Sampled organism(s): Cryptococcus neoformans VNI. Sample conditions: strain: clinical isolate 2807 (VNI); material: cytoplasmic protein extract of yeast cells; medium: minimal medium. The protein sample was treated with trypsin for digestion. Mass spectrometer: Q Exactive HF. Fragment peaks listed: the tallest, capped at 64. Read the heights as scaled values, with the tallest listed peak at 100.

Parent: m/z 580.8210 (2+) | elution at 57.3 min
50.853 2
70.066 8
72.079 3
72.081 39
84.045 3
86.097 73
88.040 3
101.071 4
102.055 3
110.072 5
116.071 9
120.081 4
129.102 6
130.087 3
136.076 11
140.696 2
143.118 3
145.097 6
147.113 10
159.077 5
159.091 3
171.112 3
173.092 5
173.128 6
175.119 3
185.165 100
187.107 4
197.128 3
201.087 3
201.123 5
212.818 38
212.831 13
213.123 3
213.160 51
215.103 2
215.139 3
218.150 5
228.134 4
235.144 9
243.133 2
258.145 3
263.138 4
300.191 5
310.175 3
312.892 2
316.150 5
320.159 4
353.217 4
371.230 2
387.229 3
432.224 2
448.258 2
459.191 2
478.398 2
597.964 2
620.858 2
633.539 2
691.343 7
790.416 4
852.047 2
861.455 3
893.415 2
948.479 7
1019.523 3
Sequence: LVSAVNEMVAK - confident
Modified residues: none
Calculated monoisotopic mass: 1159.6271 Da
Cleavages seen: 7 of 10
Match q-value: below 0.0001
Observed mass: 1159.627 Da
Order not shown by the fragments: L1-V2, N6-E7, M8-V9
Peak annotations:
- 72.08: V immonium
- 84.05: E-18 immonium
- 86.10: L/I immonium
- 102.06: E immonium
- 129.10: y(1)-18
- 130.09: y(1)-17
- 143.12: internal AV-28
- 147.11: y(1)
- 159.08: internal SA
- 171.11: internal AV
- 185.17: a(2)
- 187.11: internal VS
- 201.12: y(2)-17
- 213.16: b(2)
- 218.15: y(2)
- 258.15: internal VSA
- 300.19: b(3)
- 353.22: b(4)-18
- 371.23: b(4)
- 448.26: y(4)
- 691.34: y(6)
- 790.42: y(7)
- 861.46: y(8)
- 948.48: y(9)